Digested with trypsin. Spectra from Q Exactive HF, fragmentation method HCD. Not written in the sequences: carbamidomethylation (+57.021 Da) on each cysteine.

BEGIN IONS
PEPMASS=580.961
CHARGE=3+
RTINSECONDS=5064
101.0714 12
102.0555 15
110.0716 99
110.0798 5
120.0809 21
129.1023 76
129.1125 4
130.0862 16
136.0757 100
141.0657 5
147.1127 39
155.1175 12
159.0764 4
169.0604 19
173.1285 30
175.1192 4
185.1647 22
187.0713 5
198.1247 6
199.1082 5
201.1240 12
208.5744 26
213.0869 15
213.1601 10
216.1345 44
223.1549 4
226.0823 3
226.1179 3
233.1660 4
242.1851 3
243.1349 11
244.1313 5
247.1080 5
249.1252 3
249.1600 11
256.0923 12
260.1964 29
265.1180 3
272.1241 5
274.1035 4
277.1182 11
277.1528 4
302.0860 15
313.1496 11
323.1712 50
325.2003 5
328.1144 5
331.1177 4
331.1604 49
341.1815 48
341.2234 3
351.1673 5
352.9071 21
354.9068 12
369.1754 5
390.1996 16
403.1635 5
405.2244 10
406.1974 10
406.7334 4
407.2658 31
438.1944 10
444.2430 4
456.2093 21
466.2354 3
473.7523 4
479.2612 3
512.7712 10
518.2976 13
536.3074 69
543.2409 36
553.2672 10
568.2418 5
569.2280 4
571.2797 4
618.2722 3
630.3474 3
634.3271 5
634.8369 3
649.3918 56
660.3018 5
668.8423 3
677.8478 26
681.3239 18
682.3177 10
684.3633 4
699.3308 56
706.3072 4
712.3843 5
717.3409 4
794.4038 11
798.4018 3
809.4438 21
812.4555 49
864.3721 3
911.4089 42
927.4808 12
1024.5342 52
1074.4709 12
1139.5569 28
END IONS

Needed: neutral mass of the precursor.
1739.861 Da, where the mass equals 3 times (m/z − 1.00728).

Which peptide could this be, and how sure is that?
EGSISKDPDYLEFLK
Assignment confidence: near certain, 99%

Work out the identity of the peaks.
147.11  y1
260.20  y2
407.27  y3
536.31  y4
649.39  y5
325.20  y5^2
812.46  y6
406.73  y6^2
927.48  y7
1024.53  y8
512.77  y8^2
1139.56  y9
634.33  y10^2
677.85  y11^2
187.07  b2
274.10  b3
717.34  b7
129.10  y1-H2O
130.09  y1-NH3
242.19  y2-H2O
518.30  y4-H2O
668.84  y11-H2O^2
169.06  b2-H2O
256.09  b3-H2O
369.18  b4-H2O
456.21  b5-H2O
699.33  b7-H2O
911.41  b9-H2O
1074.47  b10-H2O
102.06  a1
159.08  a2
173.13  int(SI-CO)
198.12  int(SK-H2O)
201.12  int(SI)
213.09  int(DP)
216.13  int(SK)
243.13  int(LE)
244.13  int(KD)
249.13  int(EF-CO)
249.16  int(YL-CO)
277.12  int(EF)
277.15  int(YL)
313.15  int(SKD-H2O)
328.11  int(DPD)
331.16  int(SKD)
341.18  int(KDP)
390.20  int(LEF)
406.20  int(YLE)
444.24  int(ISKD)
553.27  int(YLEF)
618.27  int(PDYLE)
120.08  Imm-F
136.08  Imm-Y

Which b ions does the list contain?
b2, b3 and b7.

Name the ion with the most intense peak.
At m/z 136.0757 the ion is Imm-Y, which denotes the immonium ion of tyrosine.

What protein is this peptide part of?
Regulator of nonsense transcripts UPF3 (UPF3, Q9FVW4), residues 109 to 123 (not unique: other genes encoding it, 4).

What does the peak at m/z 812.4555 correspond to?
Ion: y6. m/z: 812.4555. Corresponds to the last 6 residues (YLEFLK), charge 1+.